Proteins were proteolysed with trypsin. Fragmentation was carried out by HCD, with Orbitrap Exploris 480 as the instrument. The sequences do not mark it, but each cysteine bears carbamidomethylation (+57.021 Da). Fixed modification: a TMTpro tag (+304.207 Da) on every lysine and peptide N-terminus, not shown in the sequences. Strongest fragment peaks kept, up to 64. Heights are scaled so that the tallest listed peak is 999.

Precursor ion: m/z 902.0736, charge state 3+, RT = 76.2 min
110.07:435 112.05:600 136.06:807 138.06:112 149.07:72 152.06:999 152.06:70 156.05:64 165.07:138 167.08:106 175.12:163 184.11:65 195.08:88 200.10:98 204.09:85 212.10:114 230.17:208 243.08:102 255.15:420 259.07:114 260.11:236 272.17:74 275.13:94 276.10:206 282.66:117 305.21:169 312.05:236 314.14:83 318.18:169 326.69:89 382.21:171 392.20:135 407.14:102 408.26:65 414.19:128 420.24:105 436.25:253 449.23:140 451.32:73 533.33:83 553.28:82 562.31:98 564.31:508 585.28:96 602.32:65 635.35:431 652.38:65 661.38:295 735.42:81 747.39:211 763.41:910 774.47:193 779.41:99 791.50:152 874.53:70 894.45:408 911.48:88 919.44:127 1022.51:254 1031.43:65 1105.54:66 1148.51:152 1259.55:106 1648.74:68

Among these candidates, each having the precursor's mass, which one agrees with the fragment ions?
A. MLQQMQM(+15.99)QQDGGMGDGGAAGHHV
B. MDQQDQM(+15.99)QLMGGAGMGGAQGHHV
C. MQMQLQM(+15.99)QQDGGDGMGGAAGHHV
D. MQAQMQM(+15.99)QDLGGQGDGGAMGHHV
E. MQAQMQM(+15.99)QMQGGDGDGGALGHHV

Final answer: E, MQAQMQM(+15.99)QMQGGDGDGGALGHHV. Counting the matched b and y ions gives 4 for A, 4 for B, 5 for C, 9 for D and 13 for E.

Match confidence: high
Not ruled out: MQAQMQMQM(+15.99)QGGDGDGGALGHHV - very low
Identified fragments (top candidate): 110.07 is immonium H; 255.15 is y2; 305.21 is tag ion; 392.20 is y3; 407.14 is MQM(+15.99) internal; 408.26 is a1; 436.25 is b1; 449.23 is y4; 562.31 is y5; 564.31 is b2; 635.35 is b3; 735.42 is a4; 747.39 is y8; 763.41 is b4; 894.45 is b5; 919.44 is y10; 1022.51 is b6; 1105.54 is b7-CH4SO; 1148.51 is y13; 1259.55 is y14-NH3